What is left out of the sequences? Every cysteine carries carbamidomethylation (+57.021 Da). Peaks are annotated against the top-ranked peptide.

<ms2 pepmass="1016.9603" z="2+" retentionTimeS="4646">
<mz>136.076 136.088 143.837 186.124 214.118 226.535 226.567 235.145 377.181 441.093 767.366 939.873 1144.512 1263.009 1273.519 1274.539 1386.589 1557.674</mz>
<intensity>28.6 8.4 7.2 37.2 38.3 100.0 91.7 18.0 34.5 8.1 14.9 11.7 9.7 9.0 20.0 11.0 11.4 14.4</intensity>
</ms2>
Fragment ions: {"immonium Y": 136.076, "a2": 186.124, "b2": 214.118, "b3": 377.181, "y6": 767.366, "y10": 1273.519, "y11": 1386.589, "y13": 1557.674}
Candidate peptides: {"NVYVGNIEDFDTFNEEK": "probable"}
Mods: none
Molecular formula: C90H129N21O33
Monoisotopic mass: 2031.9062 Da
Error: -0.1 ppm
Explained intensity: 42%
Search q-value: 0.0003
Source protein: RRM domain-containing protein (DAEQUDRAFT_669034, A0A165QLY1)
Location: 526-542
Precursor neutral mass: 2031.906 Da
Order not shown by the fragments: N1-V2, G5-N6, E8-D11, T12-K17

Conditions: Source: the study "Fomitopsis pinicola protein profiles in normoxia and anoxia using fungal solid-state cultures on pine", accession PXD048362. This one is from Fomitopsis pinicola. Proteins were subjected to digestion with trypsin. Mass spectrometer used: Orbitrap Exploris 480.